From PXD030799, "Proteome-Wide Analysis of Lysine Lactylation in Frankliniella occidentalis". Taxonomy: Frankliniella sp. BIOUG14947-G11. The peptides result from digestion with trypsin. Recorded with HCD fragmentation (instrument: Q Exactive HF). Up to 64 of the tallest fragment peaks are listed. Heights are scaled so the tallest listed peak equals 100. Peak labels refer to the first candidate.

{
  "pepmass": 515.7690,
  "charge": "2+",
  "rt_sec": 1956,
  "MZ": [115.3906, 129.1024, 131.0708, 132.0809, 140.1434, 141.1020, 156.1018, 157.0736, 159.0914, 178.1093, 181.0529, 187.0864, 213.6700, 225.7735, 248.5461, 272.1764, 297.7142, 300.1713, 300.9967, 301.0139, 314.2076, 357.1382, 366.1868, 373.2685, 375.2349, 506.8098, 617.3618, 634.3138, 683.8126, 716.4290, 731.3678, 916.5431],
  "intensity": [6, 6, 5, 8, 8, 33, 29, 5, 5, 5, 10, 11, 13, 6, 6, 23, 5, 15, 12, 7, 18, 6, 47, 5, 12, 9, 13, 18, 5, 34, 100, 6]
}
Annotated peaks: y2 375.2349; y5 634.3138; y6 731.3678; y6^2 366.1868; b2 300.1713; a2 272.1764; PSGD internal 357.1382; immonium W 159.0914
Proposed sequence: LWPSGDK(+72.02)R
Confidence: 40%
Runners-up: none of these (confidence 60%)